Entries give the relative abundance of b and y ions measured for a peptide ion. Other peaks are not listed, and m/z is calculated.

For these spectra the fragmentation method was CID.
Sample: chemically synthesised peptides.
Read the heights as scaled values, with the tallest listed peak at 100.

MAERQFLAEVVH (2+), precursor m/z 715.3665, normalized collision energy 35
1274.6561 | 100% "b11"; 1175.5878 | 44% "b10"
1076.5193 | 29% "b9"; 947.4767 | 13% "b8"
942.5043 | 1% "y8"; 876.4396 | 15% "b7"
814.4457 | 1% "y7"; 763.3556 | 5% "b6"
667.3774 | 3% "y6"; 637.8317 | 3% "b11 2+"
616.2872 | 3% "b5"; 614.3276 | 2% "y10 2+"
588.2975 | 16% "b10 2+"; 554.2933 | 7% "y5"
549.8063 | 8% "y9 2+"; 538.7633 | 26% "b9 2+"
488.2286 | 3% "b4"; 483.2562 | 5% "y4"
474.2420 | 4% "b8 2+"; 438.7234 | 2% "b7 2+"
354.2136 | 6% "y3"; 255.1452 | 10% "y2"

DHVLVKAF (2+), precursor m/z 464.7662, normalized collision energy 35
763.4461 | 15% "b7"; 692.4090 | 11% "b6"
676.4392 | 79% "y6"; 577.3708 | 64% "y5"
564.3140 | 36% "b5"; 465.2456 | 5% "b4"
407.2527 | 51% "y7 2+"; 382.2267 | 54% "b7 2+"
365.2183 | 30% "y3"; 352.1616 | 69% "b3"
346.7081 | 3% "b6 2+"; 282.6606 | 2% "b5 2+"
253.0931 | 100% "b2"; 237.1234 | 39% "y2"
233.1264 | 3% "b4 2+"; 166.0863 | 39% "y1"

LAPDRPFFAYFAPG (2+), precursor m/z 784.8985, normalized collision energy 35
1396.7048 | 54% "b12"; 1325.6677 | 9% "b11"
1178.5994 | 6% "b10"; 1172.5887 | 1% "y10"
1016.4876 | 3% "y9"; 1015.5359 | 4% "b9"
944.4988 | 3% "b8"; 747.3824 | 13% "b13 2+"
728.3564 | 2% "y13 2+"; 698.8561 | 100% "b12 2+"
692.8379 | 19% "y12 2+"; 663.3375 | 24% "b11 2+"
650.3621 | 1% "b6"; 625.2980 | 7% "y6"
589.8033 | 1% "b10 2+"; 554.2609 | 4% "y5"
553.3093 | 2% "b5"; 391.1976 | 1% "y4"
244.1292 | 1% "y3"

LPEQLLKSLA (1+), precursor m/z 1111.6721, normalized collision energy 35
1022.6245 | 100% "b9"; 998.5881 | 2% "y9"
909.5404 | 30% "b8"; 901.5353 | 4% "y8"
822.5084 | 48% "b7"; 772.4927 | 5% "y7"
694.4134 | 36% "b6"; 644.4341 | 2% "y6"
581.3293 | 24% "b5"; 531.3501 | 2% "y5"
468.2453 | 10% "b4"; 418.2660 | 2% "y4"

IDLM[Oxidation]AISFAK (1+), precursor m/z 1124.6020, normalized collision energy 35
1011.5179 | 2% "y9"; 978.4965 | 7% "b9"
907.4594 | 6% "b8"; 896.4910 | 100% "y8"
783.4069 | 10% "y7"; 760.3909 | 5% "b7"
673.3589 | 8% "b6"; 636.3715 | 10% "y6"
565.3344 | 12% "y5"; 560.2748 | 17% "b5"
452.2504 | 26% "y4"; 365.2183 | 2% "y3"

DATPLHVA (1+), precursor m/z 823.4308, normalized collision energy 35
734.3832 | 100% "b7"; 708.4039 | 7% "y7"
637.3668 | 6% "y6"; 635.3148 | 36% "b6"
536.3191 | 34% "y5"; 498.2558 | 1% "b5"
326.1823 | 9% "y3"; 288.1190 | 1% "b3"

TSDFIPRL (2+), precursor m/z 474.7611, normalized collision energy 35
847.4672 | 3% "y7"; 817.4203 | 1% "b7"
760.4352 | 62% "y6"; 645.4083 | 31% "y5"
564.2664 | 41% "b5"; 498.3398 | 32% "y4"
451.1823 | 18% "b4"; 424.2372 | 4% "y7 2+"
409.2138 | 5% "b7 2+"; 385.2558 | 100% "y3"
380.7213 | 3% "y6 2+"; 304.1139 | 16% "b3"
288.2030 | 2% "y2"; 189.0870 | 20% "b2"

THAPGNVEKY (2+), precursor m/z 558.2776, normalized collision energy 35
934.4741 | 4% "b9"; 877.4414 | 60% "y8"
806.3792 | 100% "b8"; 709.3515 | 2% "y6"
677.3365 | 12% "b7"; 578.2681 | 2% "b6"
538.2871 | 1% "y4"; 507.7538 | 10% "y9 2+"
467.7407 | 5% "b9 2+"; 439.2187 | 3% "y3"
310.1761 | 46% "y2"; 239.1139 | 38% "b2"

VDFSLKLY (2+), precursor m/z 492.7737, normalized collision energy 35
885.4716 | 12% "y7"; 803.4662 | 44% "b7"
770.4447 | 100% "y6"; 690.3821 | 13% "b6"
623.3763 | 42% "y5"; 562.2871 | 14% "b5"
536.3442 | 23% "y4"; 449.2031 | 11% "b4"
443.2395 | 3% "y7 2+"; 423.2602 | 15% "y3"
402.2367 | 5% "b7 2+"; 385.7260 | 20% "y6 2+"
362.1711 | 12% "b3"; 345.6947 | 1% "b6 2+"
295.1652 | 14% "y2"; 215.1026 | 31% "b2"
182.0812 | 18% "y1"

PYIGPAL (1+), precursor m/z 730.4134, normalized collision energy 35
633.3607 | 14% "y6"; 599.3188 | 100% "b6"
528.2817 | 9% "b5"; 470.2973 | 90% "y5"
431.2289 | 48% "b4"; 374.2074 | 17% "b3"
357.2133 | 57% "y4"; 300.1918 | 45% "y3"
261.1234 | 25% "b2"